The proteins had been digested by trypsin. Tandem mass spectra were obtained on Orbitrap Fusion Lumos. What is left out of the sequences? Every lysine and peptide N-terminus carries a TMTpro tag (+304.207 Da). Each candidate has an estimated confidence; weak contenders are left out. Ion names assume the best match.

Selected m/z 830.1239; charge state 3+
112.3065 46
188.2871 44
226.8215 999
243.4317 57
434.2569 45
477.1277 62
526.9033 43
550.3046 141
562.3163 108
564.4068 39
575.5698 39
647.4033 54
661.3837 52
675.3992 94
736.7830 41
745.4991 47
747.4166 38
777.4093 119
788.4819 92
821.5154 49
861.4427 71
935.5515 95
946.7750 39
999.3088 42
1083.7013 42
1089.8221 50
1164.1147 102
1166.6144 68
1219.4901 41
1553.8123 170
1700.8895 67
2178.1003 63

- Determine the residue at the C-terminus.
  R, that is, arginine.

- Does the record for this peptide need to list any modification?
  None.

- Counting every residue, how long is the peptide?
  Residue count: 15.

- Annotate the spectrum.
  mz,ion
821.5154,y4
550.3046,y6++
1553.8123,y10
777.4093,y10++
1700.8895,y11
434.2569,b1
562.3163,b2
675.3992,b3
788.4819,b4
935.5515,b5
647.4033,a3

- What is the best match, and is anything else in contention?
  EQIIFPEIDYDKVDR (99%)

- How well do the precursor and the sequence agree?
  Theoretical m/z = 830.1242, thus error = -0.3 ppm.

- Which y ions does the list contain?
  y4, y6, y10 and y11.

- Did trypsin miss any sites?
  The peptide has 1, after K12.

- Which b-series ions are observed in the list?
  b1, b2, b3, b4 and b5.